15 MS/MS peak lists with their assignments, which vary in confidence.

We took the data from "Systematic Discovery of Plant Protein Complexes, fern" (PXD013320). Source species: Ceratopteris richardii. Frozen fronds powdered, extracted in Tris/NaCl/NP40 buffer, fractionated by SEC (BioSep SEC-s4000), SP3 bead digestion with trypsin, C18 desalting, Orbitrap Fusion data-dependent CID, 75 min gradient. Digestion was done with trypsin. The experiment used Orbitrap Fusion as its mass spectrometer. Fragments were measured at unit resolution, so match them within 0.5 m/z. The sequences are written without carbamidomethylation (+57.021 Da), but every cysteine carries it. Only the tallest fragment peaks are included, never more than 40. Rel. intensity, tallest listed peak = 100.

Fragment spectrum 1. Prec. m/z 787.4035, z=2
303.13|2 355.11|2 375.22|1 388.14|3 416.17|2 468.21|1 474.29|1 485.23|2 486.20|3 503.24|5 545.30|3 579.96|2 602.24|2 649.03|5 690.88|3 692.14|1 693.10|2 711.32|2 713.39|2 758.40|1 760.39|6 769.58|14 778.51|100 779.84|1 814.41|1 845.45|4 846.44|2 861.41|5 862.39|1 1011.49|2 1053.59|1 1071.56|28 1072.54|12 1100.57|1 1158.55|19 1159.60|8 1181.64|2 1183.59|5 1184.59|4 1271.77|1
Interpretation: MGNISPLTGTQGEIR
Posterior probability: 0.99
Mass error: -0.3 ppm
Intensity explained: 77%
Labelled peaks: b3 303.13 | a4 388.14 | b4 416.17 | y4 474.29 | b5-H2O 485.23 | b5-NH3 486.20 | b5 503.24 | b7 713.39 | y7 760.39 | prec-H2O²⁺ 778.51 | b8 814.41 | y8 861.41 | y8 iso1 862.39 | y10-H2O 1053.59 | y10 1071.56 | y10 iso1 1072.54 | b11 1100.57 | y11 1158.55 | y11 iso1 1159.60

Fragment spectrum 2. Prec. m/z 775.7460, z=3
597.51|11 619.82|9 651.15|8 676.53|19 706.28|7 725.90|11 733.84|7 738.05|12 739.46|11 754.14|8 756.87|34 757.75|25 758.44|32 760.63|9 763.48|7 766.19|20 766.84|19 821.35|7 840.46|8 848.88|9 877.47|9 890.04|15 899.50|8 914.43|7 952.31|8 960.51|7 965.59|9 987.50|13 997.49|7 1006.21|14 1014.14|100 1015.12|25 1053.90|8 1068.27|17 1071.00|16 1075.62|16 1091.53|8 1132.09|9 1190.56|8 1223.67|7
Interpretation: no confident match

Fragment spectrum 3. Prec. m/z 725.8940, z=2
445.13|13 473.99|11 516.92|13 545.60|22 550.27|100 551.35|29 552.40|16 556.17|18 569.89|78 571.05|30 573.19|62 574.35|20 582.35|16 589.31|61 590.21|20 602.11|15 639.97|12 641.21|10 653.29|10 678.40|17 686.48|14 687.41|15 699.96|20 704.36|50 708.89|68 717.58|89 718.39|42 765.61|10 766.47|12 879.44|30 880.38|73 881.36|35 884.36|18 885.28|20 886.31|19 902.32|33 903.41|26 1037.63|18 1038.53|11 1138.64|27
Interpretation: no peptide assigned

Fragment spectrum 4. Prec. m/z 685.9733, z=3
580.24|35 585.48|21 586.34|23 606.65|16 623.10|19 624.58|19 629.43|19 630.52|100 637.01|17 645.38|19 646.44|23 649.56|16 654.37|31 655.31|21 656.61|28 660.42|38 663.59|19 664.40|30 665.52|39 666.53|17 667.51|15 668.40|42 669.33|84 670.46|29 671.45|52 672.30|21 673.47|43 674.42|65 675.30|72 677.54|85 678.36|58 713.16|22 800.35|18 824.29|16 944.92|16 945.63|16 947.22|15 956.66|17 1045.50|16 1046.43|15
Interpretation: no reliable match

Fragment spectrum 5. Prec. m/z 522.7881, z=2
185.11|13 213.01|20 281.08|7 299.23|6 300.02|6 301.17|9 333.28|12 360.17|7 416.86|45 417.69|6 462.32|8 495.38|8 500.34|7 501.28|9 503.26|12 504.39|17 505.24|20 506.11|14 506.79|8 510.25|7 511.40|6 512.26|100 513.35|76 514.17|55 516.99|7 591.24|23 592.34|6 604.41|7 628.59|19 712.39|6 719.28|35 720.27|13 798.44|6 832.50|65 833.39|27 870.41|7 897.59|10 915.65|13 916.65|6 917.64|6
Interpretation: unknown

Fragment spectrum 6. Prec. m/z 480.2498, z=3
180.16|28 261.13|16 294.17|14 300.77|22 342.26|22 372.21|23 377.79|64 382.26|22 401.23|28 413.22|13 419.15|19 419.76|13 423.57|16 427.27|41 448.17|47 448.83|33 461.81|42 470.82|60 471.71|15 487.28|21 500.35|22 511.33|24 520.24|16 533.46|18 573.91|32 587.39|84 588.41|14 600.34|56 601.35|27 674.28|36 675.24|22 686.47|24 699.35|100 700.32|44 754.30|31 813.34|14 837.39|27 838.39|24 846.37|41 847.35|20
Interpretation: unassigned

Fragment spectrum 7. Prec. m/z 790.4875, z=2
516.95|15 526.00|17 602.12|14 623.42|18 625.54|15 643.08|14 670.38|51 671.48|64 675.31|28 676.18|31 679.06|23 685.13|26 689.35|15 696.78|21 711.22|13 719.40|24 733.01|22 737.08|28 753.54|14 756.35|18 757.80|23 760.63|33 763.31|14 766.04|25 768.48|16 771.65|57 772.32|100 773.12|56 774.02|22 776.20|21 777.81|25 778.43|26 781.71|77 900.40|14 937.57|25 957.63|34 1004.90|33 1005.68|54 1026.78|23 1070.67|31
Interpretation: VPLSLLGTPLETVLK
Posterior probability: 0.60
Labelled peaks: b6 623.42 | prec-H2O²⁺ 781.71 | y8 900.40 | y9 957.63 | y10 1070.67

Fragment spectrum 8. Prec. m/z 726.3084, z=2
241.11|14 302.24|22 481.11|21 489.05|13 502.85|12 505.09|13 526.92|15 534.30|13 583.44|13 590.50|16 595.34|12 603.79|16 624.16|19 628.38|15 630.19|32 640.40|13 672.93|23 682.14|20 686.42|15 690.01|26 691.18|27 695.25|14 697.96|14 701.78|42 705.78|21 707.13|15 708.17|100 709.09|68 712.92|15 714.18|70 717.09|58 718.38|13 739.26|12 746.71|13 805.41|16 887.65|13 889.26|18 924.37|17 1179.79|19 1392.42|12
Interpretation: MNSVEAAWGAADET
Posterior probability: 0.40
Labelled peaks: b7-NH3 686.42 | prec-H2O²⁺ 717.09 | b8 889.26

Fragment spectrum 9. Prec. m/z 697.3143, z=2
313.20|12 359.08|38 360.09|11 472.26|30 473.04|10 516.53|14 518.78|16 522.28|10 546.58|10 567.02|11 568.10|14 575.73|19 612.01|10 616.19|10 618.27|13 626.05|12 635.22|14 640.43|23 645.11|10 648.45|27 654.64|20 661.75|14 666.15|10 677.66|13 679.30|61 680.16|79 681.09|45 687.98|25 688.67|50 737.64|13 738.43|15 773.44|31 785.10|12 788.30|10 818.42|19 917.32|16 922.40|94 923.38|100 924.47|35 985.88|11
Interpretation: no confident match

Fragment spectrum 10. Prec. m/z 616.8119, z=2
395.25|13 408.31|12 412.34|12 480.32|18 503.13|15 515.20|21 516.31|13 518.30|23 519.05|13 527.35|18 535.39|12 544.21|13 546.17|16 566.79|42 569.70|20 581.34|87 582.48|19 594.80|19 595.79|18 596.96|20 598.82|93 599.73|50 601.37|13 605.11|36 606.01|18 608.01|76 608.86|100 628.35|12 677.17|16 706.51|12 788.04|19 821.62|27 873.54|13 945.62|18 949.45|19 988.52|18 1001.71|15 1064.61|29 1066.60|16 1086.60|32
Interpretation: APDQDTPYVVK
Posterior probability: 0.99
Mass error: +0.6 ppm
Intensity explained: 37%
Protein: Nitronate monooxygenase domain-containing protein (KP509_34G036200, A0A8T2QIQ1)
Labelled peaks: b4-NH3 395.25 | b4 412.34 | b5 527.35 | y10²⁺ 581.34 | y5 605.11 | y5 iso1 606.01 | prec-H2O²⁺ 608.01 | b6 628.35 | y6 706.51 | y7 821.62 | y8 949.45 | y9 1064.61 | b10 1086.60

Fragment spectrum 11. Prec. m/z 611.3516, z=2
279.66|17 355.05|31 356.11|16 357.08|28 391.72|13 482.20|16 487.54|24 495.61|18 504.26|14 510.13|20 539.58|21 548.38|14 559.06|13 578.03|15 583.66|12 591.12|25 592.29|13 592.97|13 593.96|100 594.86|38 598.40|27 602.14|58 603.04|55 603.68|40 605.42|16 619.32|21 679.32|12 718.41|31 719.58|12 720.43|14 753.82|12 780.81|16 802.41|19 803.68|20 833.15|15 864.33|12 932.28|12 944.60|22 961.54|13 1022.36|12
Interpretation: KNLFKSTIDR
Posterior probability: 0.55
Labelled peaks: y4 504.26 | y5 591.12 | y5 iso1 592.29 | prec-H2O²⁺ 602.14 | b6 718.41 | b6 iso1 719.58 | b7-NH3 802.41 | b8 932.28 | y8-H2O 961.54

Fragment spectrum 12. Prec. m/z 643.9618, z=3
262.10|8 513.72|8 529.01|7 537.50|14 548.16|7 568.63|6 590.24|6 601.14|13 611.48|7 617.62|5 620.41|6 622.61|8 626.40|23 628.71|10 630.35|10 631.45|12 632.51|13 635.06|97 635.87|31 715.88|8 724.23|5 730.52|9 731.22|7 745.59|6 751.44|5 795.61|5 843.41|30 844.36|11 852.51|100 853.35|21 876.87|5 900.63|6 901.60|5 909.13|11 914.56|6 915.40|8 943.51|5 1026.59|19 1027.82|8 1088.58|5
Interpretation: ILNEM[Oxidation]RDQYEQM[Oxidation]AEK
Posterior probability: 0.85
Mass error: +1.4 ppm
Intensity explained: 29%
Protein: Keratin, type I cytoskeletal 16 (KRT16, P08779)
Labelled peaks: y13³⁺ 568.63 | b9²⁺ 590.24 | y6 751.44 | y12²⁺ 795.61 | y13-H2O²⁺ 843.41 | y13²⁺ 852.51 | y14²⁺ 909.13 | y7 914.56

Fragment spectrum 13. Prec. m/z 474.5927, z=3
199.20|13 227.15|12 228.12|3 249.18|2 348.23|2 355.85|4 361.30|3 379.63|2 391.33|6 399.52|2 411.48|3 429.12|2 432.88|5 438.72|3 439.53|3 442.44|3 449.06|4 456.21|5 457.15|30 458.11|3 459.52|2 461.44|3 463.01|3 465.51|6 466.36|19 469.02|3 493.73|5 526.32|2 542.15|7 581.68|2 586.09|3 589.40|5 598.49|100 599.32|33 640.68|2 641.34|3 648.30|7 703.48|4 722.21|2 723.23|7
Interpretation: LILGEDSPAIHEK
Posterior probability: 0.55
Labelled peaks: a2 199.20 | b2 227.15 | y7²⁺ 391.33 | y11²⁺ 598.49 | b6 641.34

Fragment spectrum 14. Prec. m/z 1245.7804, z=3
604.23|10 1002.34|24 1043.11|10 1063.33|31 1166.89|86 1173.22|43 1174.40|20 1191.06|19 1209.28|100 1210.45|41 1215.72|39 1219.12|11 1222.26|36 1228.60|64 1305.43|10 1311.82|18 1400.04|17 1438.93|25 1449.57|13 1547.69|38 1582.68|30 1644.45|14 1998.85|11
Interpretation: not identified

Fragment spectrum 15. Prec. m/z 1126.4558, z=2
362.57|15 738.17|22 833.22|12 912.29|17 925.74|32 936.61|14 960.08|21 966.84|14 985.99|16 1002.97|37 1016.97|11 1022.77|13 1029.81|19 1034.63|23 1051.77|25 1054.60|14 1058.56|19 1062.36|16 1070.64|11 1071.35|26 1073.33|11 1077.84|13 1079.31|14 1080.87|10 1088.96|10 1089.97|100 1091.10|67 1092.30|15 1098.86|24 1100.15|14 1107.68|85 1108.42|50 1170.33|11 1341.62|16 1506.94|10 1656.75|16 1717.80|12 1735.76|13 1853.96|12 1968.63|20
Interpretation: not identified